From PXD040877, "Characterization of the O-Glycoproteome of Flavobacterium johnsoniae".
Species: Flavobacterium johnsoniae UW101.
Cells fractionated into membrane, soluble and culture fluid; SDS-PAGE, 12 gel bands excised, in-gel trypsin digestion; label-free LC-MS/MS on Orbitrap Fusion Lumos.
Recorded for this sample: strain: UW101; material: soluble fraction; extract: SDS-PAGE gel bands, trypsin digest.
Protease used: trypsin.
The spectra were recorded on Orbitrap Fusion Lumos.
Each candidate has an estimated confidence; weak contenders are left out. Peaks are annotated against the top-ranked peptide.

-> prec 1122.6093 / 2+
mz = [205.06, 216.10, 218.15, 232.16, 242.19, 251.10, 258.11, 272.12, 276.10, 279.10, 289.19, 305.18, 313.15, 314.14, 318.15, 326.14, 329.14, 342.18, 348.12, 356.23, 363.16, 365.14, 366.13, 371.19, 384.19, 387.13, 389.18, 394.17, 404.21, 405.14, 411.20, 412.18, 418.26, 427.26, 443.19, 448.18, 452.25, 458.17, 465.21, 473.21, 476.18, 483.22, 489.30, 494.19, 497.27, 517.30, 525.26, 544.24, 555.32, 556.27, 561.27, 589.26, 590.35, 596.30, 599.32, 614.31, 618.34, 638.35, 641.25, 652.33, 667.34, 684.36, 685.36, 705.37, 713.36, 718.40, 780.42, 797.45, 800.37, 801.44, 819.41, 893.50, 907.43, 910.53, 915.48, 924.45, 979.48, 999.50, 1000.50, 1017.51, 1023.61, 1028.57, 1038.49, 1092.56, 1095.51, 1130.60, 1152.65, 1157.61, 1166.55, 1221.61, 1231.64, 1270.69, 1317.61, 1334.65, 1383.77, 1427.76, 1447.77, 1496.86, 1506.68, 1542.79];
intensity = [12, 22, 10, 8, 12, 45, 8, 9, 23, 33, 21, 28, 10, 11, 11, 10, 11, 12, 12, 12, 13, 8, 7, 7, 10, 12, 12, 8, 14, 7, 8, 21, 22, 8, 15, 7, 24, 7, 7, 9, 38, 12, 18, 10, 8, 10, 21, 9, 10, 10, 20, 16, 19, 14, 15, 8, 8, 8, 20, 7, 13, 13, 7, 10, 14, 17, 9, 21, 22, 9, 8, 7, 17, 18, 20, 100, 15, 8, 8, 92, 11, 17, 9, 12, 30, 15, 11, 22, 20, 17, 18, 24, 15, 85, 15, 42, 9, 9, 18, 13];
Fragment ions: y_3 at 305.18; y_13-CH4SO at 1270.69; y_12-CH4SO at 1157.61; y_4 at 418.26; b_7 at 797.45; y_10-CH4SO at 915.48; y_6 at 590.35; b_8 at 910.53; y_5 at 489.30; y_12 at 1221.61; y_11-CH4SO at 1028.57; y_8 at 718.40; y_10 at 979.48; y_14-CH4SO at 1383.77; b_6 at 684.36; b_6-NH3 at 667.34; y_11 at 1092.56; b_3 at 356.23; b_2 at 242.19; b_10 at 1152.65; b_9 at 1023.61; b_5 at 555.32; y_14 at 1447.77; y_15-CH4SO at 1496.86; b_7-NH3 at 780.42; y_9-CH4SO at 801.44; b_4 at 427.26; b_8-NH3 at 893.50
Assignment: LKNAQELLLEINM[Oxidation]GATAIGTK
Confidence: confident
PTMs: oxidation on M13
Calculated mass: 2243.2195 Da
Backbone bonds with an ion: 15 of 20
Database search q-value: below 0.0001
Observed mass: 2243.204 Da
Residues whose order the peaks leave open: L1-K2, N12-M13, G14-A15, G19-K21
Probable second peptide in the scan: AEAGM[Oxidation]IIDPVTLPTNSTIADAK/2 at m/z 1122.57, with y_2 at 218.15; b_3 at 272.12; b_4 at 329.14; y_4 at 404.21; b_5 at 476.18; y_5 at 517.30; b_6 at 589.26; y_6 at 618.34; y_7 at 705.37; y_8 at 819.41; y_10 at 1017.51; y_11 at 1130.60; y_12 at 1231.64; y_14 at 1427.76; y_15 at 1542.79